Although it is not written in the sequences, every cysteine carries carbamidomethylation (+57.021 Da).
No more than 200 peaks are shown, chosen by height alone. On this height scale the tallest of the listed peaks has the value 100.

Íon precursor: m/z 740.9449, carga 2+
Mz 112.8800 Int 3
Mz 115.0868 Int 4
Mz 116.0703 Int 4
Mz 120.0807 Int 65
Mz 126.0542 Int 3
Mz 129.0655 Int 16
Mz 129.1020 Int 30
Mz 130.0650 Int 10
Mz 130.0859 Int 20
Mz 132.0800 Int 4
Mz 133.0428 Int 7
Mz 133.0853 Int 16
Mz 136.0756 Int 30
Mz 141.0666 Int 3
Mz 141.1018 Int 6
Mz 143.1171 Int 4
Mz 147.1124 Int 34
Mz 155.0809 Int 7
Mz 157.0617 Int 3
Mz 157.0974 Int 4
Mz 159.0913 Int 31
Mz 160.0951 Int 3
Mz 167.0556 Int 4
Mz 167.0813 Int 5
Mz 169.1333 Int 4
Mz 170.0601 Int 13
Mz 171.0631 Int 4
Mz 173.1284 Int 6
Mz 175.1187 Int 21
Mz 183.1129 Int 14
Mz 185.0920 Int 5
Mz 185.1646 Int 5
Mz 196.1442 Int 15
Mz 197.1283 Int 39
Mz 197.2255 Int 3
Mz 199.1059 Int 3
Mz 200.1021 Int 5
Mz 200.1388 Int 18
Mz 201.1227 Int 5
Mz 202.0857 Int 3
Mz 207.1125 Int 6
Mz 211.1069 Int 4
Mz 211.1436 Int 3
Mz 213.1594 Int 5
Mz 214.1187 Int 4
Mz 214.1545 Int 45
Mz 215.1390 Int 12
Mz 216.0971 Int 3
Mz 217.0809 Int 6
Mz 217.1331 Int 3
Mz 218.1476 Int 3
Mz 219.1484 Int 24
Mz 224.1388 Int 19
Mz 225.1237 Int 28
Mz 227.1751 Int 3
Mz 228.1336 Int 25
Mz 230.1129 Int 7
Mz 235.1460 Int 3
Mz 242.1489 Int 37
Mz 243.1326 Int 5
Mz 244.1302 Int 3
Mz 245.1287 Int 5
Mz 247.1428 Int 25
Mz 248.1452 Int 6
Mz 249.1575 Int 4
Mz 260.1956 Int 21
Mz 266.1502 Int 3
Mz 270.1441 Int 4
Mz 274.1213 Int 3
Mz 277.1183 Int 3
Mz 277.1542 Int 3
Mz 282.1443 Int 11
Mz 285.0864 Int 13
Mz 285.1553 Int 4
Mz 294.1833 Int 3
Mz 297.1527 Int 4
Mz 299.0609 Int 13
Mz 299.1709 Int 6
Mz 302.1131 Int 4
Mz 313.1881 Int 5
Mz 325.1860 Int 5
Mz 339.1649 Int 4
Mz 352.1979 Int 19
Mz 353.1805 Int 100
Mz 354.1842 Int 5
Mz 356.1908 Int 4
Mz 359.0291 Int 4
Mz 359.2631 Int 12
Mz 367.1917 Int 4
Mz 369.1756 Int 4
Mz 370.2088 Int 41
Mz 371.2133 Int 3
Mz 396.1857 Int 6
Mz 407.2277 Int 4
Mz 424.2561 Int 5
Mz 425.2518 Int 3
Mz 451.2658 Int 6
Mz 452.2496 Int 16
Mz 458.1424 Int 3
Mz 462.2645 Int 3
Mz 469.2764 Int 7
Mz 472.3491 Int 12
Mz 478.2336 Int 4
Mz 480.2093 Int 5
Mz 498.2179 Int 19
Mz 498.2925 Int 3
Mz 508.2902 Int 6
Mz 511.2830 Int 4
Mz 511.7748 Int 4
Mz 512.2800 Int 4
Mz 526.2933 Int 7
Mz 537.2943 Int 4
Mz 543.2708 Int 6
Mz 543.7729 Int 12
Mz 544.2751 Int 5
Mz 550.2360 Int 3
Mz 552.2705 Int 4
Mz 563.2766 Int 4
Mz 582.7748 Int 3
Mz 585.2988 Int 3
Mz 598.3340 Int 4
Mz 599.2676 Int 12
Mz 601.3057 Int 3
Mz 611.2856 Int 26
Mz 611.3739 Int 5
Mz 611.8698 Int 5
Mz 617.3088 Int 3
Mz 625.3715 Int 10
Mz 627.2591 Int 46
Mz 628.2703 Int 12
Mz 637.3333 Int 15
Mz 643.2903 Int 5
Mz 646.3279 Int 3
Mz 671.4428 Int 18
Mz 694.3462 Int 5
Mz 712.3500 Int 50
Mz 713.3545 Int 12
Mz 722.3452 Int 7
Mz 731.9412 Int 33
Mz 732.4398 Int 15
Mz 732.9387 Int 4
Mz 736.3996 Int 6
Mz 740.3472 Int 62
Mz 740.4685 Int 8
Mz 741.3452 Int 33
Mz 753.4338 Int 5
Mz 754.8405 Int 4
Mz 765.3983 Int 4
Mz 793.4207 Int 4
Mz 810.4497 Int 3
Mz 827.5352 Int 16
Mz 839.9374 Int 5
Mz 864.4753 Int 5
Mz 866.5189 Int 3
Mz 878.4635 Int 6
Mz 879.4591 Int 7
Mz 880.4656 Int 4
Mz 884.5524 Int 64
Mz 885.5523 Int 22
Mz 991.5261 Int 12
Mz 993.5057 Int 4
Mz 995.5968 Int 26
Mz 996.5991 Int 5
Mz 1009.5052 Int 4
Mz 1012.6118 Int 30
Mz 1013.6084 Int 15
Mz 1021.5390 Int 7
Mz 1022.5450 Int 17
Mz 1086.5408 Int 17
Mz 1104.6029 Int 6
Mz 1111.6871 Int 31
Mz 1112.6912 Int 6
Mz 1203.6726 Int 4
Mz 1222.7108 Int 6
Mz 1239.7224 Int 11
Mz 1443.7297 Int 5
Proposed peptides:
1) QLQVQGGVAQLVIK (prob. 99%)
Calculated monoisotopic mass: 1479.8773 Da; Mass error: -1.4 ppm; Bond coverage: 10 of 13; Precursor neutral mass: 1479.875 Da
Annotated peaks: 353.1805 is b3-NH3; 884.5524 is y9; 214.1545 is a2; 370.2088 is b3; 242.1489 is b2; 147.1124 is y1; 731.9412 is parent-H2O 2+; 1111.6871 is y11; 129.1020 is y1-H2O; 1012.6118 is y10; 225.1237 is b2-NH3; 995.5968 is y10-NH3; 228.1336 is int QV; 885.5523 is y9 M+1; 260.1956 is y2; 130.0859 is y1-NH3; 224.1388 is b2-H2O; 352.1979 is b3-H2O; 200.1388 is int QV-CO; 671.4428 is y6; 452.2496 is b4-NH3; 827.5352 is y8; 732.4398 is parent-H2O 2+ M+1; 1013.6084 is y10 M+1; 637.3333 is b6-NH3; 991.5261 is b10-H2O; 472.3491 is y4; 359.2631 is y3; 1239.7224 is y12; 469.2764 is b4; 1112.6912 is y11 M+1; 451.2658 is b4-H2O; 1104.6029 is b11-H2O; 1222.7108 is y12-NH3; 299.1709 is int VAQ; 694.3462 is b7-NH3; 354.1842 is b3-NH3 M+1; 185.1646 is int LV-CO; 200.1021 is int AQ; 213.1594 is int LV; 313.1881 is int AQL; 996.5991 is y10-NH3 M+1; 1203.6726 is b12-H2O; 157.0974 is int GV; 356.1908 is int QVQ; 285.1553 is int VQG; 732.9387 is parent-H2O 2+ M+2; 793.4207 is b8-NH3; 214.1187 is int GGV; 498.2925 is y10-NH3 2+; 810.4497 is b8; 371.2133 is b3 M+1

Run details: Biological source: Homo sapiens. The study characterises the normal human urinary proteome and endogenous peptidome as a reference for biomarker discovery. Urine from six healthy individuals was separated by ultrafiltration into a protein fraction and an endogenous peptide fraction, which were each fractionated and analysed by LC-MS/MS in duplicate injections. Conditions of this sample: material: urine; clinical group: healthy; extract: protein fraction (ultrafiltration retentate, digested); fraction: fraction 3-5; method: LC-MS/MS, Q Exactive. Fragmentation was done with HCD.